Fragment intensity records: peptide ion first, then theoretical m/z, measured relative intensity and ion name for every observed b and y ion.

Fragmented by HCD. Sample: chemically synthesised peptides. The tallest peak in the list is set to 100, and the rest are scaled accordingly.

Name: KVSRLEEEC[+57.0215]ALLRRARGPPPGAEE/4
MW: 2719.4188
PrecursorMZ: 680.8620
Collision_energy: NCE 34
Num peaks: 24
148.060 100 y1
228.171 7 b2
277.103 7 y2
471.304 3 b4
486.261 5 b8++
502.214 5 y5
583.977 24 y16+++
601.795 3 b10++
626.992 14 y17+++
656.702 7 b16+++
670.006 14 y18+++
675.709 12 b17+++
696.320 7 y7
713.430 7 b6
740.411 7 b19+++
750.715 5 y20+++
791.769 37 b21+++
795.447 14 y15++
815.448 42 b22+++
831.759 12 y22+++
858.462 32 b23+++
864.782 15 y23+++
875.462 5 y16++
971.516 7 b8

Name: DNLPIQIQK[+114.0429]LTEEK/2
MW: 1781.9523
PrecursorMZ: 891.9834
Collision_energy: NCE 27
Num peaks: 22
147.113 4 y1
230.077 55 b2
276.155 7 y2
343.161 15 b3
405.198 4 y3
440.214 6 b4
506.246 12 y4
553.298 3 b5
615.838 4 y9++
619.330 8 y5
681.357 4 b6
720.906 100 y11++
777.448 18 y12++
794.441 6 b7
834.470 1 y13++
861.468 9 y6
989.526 19 y7
1102.610 19 y8
1230.669 19 y9
1277.721 2 b10
1343.753 5 y10
1440.806 42 y11

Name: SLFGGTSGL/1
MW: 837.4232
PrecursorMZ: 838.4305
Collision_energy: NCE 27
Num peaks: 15
132.102 3 y1
189.123 8 y2
201.123 20 b2
276.155 31 y3
348.192 14 b3
377.203 22 y4
405.213 9 b4
434.225 30 y5
462.235 15 b5
491.246 58 y6
563.282 28 b6
638.314 100 y7
650.314 14 b7
707.336 12 b8
751.398 4 y8

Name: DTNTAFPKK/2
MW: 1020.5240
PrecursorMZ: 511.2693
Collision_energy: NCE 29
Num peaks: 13
147.113 36 y1
217.082 44 b2
275.208 13 y2
331.125 10 b3
346.211 3 y6++
372.261 100 y3
403.232 21 y7++
432.173 18 b4
453.756 20 y8++
519.329 51 y4
590.366 56 y5
691.414 62 y6
805.457 83 y7

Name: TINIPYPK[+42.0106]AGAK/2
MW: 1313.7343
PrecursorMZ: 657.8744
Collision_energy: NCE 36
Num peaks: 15
147.113 1 y1
215.139 45 b2
275.171 3 y3
307.187 1 y6++
329.182 67 b3
346.208 12 y4
437.245 4 y8++
442.266 3 b4
485.274 4 b8++
516.314 4 y5
613.367 100 y6
776.430 12 y7
873.483 74 y8
986.567 4 y9
1100.610 5 y10

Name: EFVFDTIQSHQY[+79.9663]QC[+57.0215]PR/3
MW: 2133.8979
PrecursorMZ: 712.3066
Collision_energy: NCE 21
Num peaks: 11
277.118 15 b2
376.187 7 b3
523.255 1 b4
534.708 1 y7++
578.224 10 y8++
642.253 7 y9++
698.795 16 y10++
749.319 32 y11++
806.832 63 y12++
880.367 100 y13++
929.901 45 y14++

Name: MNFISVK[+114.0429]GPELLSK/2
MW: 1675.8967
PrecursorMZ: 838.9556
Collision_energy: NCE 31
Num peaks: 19
147.113 10 y1
234.145 19 y2
246.091 73 b2
347.229 11 y3
393.159 100 b3
460.313 7 y4
506.243 7 b4
542.822 5 y9++
586.338 8 y10++
593.275 4 b5
642.880 5 y11++
686.408 19 y6
716.414 5 y12++
743.430 74 y7
985.568 59 y8
1084.636 28 y9
1171.668 97 y10
1284.752 22 y11
1431.821 7 y12

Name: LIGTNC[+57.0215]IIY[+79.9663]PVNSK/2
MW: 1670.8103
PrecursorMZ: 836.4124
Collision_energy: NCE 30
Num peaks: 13
147.113 7 y1
227.175 8 b2
284.197 10 b3
348.188 26 y3
544.309 100 y5
659.318 7 b6
772.402 8 b7
787.339 73 y6
900.423 95 y7
1013.507 36 y8
1173.537 19 y9
1287.580 10 y10
1445.649 22 y12

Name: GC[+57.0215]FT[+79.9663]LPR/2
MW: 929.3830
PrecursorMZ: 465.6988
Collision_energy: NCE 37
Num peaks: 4
175.119 45 y1
218.059 55 b2
272.172 100 y2
385.256 38 y3

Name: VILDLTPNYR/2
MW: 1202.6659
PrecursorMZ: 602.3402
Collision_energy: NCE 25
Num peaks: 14
175.119 2 y1
213.160 70 b2
326.244 9 b3
441.271 20 b4
496.264 8 y8++
549.278 56 y4
552.806 2 y9++
554.355 6 b5
650.326 48 y5
655.403 5 b6
763.410 30 y6
878.437 55 y7
991.521 100 y8
1104.605 3 y9

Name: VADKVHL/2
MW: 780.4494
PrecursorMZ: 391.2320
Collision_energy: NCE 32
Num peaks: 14
132.102 5 y1
171.113 18 b2
248.666 2 y4++
269.161 100 y2
286.140 1 b3
306.179 5 y5++
341.698 19 y6++
368.229 20 y3
414.235 17 b4
496.324 15 y4
513.303 3 b5
611.351 31 y5
650.362 3 b6
682.388 49 y6

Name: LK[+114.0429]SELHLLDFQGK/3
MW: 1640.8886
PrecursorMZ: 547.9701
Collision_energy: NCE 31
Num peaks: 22
147.113 10 y1
204.134 20 y2
332.193 5 y3
356.229 11 b2
411.727 45 b6++
468.269 13 b7++
479.261 44 y4
524.811 3 b8++
535.803 12 y9++
572.304 8 b4
582.325 19 b9++
594.288 24 y5
643.841 100 y11++
655.859 5 b10++
685.388 21 b5
707.372 51 y6
719.888 3 b11++
748.399 5 b12++
764.910 50 y12++
820.456 40 y7
822.447 12 b6
957.515 7 y8

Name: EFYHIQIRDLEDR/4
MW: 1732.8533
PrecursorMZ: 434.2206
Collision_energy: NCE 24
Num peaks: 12
175.119 5 y1
290.146 8 y2
386.547 2 y9+++
402.204 7 y6++
419.188 3 y3
432.234 56 y10+++
458.746 20 y7++
486.588 100 y11+++
522.775 15 y8++
535.611 11 y12+++
579.317 32 y9++
647.847 4 y10++